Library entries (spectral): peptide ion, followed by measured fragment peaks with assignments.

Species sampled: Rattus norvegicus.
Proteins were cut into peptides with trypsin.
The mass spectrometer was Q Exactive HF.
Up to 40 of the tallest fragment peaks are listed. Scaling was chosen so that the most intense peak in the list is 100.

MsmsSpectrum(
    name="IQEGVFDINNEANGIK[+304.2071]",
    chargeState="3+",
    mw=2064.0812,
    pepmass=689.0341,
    mz=np.array([120.081,172.072,175.119,225.123,229.093,230.170,242.150,244.093,258.108,263.103,286.140,305.214,315.130,358.136,369.177,371.192,388.288,397.172,414.197,451.320,527.282,530.225,548.235,564.404,599.351,600.354,621.425,700.430,718.442,735.468,776.455,777.457,789.378,789.477,806.505,1206.678,1216.670,1220.684,1337.720,1712.896]),
    rel=np.array([11,5,6,6,7,7,19,5,5,5,6,7,6,5,7,6,5,6,6,100,8,6,5,14,6,29,32,5,9,27,5,11,11,9,15,5,9,17,8,8]),
    ann=["immonium F","internal-NG","","b2-NH3+","internal-NN","","b2+","internal-NE","internal-QE","internal-FD","internal-EGV","intact tag","internal-QEG","internal-NNE","","b3+","","","internal-QEGV","y1+","b5+","","","y2+","","","y3+","","y4-NH3+","y4+","","","b7+","y5-NH3+","y5+","","","","",""]
)
Posterior probability: 99%